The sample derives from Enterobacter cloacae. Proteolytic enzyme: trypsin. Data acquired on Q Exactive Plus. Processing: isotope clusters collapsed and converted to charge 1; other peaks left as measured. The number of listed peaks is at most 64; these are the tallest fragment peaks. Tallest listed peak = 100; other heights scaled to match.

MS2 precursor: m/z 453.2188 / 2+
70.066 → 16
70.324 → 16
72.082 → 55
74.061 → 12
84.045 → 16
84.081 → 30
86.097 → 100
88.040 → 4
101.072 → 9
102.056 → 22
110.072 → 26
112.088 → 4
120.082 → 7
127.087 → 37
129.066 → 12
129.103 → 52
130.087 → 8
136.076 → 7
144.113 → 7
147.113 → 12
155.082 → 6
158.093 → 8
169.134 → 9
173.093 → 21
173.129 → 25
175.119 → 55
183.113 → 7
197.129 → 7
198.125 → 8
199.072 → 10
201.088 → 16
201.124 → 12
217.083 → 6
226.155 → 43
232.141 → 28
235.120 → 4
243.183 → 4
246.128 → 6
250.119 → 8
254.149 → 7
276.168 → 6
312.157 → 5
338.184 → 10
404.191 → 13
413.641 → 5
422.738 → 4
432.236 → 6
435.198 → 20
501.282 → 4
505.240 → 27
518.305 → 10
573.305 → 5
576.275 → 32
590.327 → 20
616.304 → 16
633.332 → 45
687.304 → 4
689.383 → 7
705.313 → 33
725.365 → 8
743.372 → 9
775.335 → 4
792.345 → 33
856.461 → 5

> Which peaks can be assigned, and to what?
74.061,immonium T
84.045,immonium E-H2O
86.097,immonium L/I
102.056,immonium E
112.088,immonium R-NH3
158.093,y1-NH3
173.129,a2
175.119,y1
183.113,b2-H2O
201.124,b2
232.141,y2
312.157,b3-H2O
404.191,y4
505.240,y5
576.275,y6
687.304,y7-H2O
705.313,y7
775.335,y8-NH3
792.345,y8

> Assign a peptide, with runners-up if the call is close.
LSEATGN[Deamidated]GR
ID confidence: 0.98

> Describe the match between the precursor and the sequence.
The m/z calculates to 453.2198, so the error is -2.2 ppm.

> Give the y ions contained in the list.
y1, y2, y4, y5, y6, y7 and y8.

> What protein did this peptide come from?
Transcription-repair-coupling factor (mfd, A0A7H8UIK5), residues 415 to 423.